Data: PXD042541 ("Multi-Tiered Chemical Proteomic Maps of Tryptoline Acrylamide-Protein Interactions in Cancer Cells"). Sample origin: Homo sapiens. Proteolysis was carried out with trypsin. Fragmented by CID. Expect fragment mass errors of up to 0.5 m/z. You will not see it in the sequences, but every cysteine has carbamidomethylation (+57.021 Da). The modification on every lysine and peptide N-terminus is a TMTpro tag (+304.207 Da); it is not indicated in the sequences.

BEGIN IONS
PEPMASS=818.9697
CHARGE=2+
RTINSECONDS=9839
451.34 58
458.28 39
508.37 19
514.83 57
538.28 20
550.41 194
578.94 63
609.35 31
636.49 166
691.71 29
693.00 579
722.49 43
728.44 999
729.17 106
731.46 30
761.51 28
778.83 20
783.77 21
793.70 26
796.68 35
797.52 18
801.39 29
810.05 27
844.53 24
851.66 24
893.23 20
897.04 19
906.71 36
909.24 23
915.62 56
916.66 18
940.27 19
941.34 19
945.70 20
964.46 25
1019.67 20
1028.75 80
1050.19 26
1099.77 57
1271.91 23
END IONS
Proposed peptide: GQGAILALAGDLAY (probable, 90%)
Mods: only the fixed ones; Theoretical neutral mass: 1635.9157 Da; Intensity explained: 14%; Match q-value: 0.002; Termini: one end was not made by the enzyme
Marked peaks: 538.28 is y5, 609.35 is y6, 722.49 is y7, 906.71 is y9, 731.46 is b5, 844.53 is b6, 915.62 is b7, 1028.75 is b8, 1099.77 is b9, 1271.91 is b11, 810.05 is precursor-H2O++, 916.66 is b7 M+1